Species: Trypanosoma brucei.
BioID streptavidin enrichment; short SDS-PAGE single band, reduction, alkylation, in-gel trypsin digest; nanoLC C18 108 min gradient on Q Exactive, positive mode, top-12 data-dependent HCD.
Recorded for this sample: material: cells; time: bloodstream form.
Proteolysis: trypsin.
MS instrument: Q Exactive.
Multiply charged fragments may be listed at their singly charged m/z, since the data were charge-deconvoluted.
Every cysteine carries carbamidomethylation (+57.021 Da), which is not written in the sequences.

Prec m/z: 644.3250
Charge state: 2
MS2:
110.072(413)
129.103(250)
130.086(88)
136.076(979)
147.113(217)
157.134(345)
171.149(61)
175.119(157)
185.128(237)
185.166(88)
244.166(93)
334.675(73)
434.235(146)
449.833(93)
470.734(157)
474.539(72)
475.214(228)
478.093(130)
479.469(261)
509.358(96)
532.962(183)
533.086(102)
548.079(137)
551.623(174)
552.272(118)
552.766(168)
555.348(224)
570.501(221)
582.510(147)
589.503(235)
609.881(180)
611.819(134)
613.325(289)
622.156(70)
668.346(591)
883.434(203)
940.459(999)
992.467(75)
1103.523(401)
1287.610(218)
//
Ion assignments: 175.119 y1 +R; 434.235 y4 +ATS; 668.346 y6 +PH; 334.675 y6^2; 883.434 y9 +GGT; 940.459 y10 +G; 470.734 y10^2; 1103.523 y11 +Y; 185.128 b2 +AL; 157.134 a2; 110.072 H immonium; 136.076 Y immonium
ID: ALYGGGTPHATSR
Estimated confidence: 99%
Precursor mass error: -1.0 ppm
Backbone bonds with an ion: 6 of 12
Source protein: JAB1/MPN/MOV34 metalloenzyme domain-containing protein (Tb03.30P12.280, Q57ZE3)
Residues: 157-169
Organism: Trypanosoma brucei
Precursor neutral mass: 1286.635 Da